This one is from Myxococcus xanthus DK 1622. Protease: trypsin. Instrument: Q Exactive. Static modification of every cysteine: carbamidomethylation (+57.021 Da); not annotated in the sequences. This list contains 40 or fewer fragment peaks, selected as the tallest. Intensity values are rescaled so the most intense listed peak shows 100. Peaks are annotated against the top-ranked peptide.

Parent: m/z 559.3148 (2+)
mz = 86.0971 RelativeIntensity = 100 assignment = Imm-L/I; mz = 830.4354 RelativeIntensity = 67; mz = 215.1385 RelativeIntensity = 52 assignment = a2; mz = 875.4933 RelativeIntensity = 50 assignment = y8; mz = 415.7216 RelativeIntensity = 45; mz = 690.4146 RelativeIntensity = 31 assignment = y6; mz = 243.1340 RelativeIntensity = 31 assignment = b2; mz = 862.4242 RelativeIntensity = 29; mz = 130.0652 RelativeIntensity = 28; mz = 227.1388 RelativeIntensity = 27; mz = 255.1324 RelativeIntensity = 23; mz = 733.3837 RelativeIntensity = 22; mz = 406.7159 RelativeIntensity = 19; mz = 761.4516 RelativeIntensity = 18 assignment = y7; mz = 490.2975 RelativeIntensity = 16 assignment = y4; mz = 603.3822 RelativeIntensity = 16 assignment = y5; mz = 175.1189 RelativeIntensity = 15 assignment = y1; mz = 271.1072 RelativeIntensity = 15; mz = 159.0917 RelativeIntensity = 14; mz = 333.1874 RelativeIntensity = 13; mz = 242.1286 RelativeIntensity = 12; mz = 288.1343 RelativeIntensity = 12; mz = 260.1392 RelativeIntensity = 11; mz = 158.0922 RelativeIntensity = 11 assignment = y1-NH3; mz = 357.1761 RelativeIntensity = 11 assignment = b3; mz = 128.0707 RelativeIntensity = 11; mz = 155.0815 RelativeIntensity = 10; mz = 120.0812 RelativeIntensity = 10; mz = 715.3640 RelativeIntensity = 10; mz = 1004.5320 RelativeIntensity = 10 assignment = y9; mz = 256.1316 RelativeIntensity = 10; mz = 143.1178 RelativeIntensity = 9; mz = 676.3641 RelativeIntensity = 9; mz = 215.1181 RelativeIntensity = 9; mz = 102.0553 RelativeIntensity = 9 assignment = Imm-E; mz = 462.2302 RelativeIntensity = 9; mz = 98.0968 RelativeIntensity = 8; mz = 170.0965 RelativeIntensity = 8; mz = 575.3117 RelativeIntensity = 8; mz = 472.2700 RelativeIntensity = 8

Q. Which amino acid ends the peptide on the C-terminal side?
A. Arginine, R.

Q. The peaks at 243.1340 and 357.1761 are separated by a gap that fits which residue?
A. Delta = 114.0421; match: asparagine (N) (residue mass 114.0429).

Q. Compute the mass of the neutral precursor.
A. The m/z less the proton mass (1.00728), all multiplied by 2, is 1116.615 Da.

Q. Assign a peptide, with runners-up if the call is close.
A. LENASLTLTR (confidence 0.99)

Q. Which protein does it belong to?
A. Aminopeptidase (MXAN_1197, Q1DD17), residues 859 to 868.

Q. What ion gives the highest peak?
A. For m/z 86.0971, the assignment is Imm-L/I: the immonium ion of leucine or isoleucine.